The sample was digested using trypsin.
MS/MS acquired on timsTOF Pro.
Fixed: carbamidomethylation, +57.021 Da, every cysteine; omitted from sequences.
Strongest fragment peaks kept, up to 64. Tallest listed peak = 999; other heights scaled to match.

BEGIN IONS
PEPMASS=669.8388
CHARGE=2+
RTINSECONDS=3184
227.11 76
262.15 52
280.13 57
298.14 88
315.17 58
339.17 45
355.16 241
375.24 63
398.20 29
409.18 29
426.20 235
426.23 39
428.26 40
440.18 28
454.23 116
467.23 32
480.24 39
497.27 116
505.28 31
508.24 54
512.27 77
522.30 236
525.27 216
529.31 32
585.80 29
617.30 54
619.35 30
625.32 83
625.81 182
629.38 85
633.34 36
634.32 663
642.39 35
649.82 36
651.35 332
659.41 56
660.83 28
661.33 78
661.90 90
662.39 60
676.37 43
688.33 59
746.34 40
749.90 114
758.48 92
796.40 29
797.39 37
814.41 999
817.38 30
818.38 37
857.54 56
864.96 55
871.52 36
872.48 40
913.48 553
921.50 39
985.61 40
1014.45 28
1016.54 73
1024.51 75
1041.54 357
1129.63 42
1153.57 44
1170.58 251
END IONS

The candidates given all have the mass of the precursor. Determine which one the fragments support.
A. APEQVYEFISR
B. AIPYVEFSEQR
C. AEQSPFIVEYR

A, i.e. APEQVYEFISR.

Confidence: 99%
What each peak is: 262.15 -> y2+ +SR | 375.24 -> y3+ +I | 522.30 -> y4+ +F | 651.35 -> y5+ +E | 814.41 -> y6+ +Y | 913.48 -> y7+ +V | 1041.54 -> y8+ +Q | 1170.58 -> y9+ +E | 585.80 -> y9++ | 634.32 -> y10++ +P | 298.14 -> b3+ +APE | 426.20 -> b4+ +Q | 525.27 -> b5+ +V | 688.33 -> b6+ +Y | 817.38 -> b7+ +E | 505.28 -> y4-NH3+ | 633.34 -> y5-H2O+ | 796.40 -> y6-H2O+ | 1024.51 -> y8-NH3+ | 512.27 -> y8-H2O++ | 1153.57 -> y9-NH3+ | 625.32 -> y10-H2O++ | 625.81 -> y10-NH3++ | 280.13 -> b3-H2O+ | 409.18 -> b4-NH3+ | 508.24 -> b5-NH3+ | 398.20 -> a4+ | 497.27 -> a5+ | 660.83 -> precursor-H2O++ | 661.33 -> precursor-NH3++ | 227.11 -> internal-PE | 355.16 -> internal-PEQ | 440.18 -> internal-YEF | 454.23 -> internal-PEQV | 617.30 -> internal-PEQVY | 746.34 -> internal-PEQVYE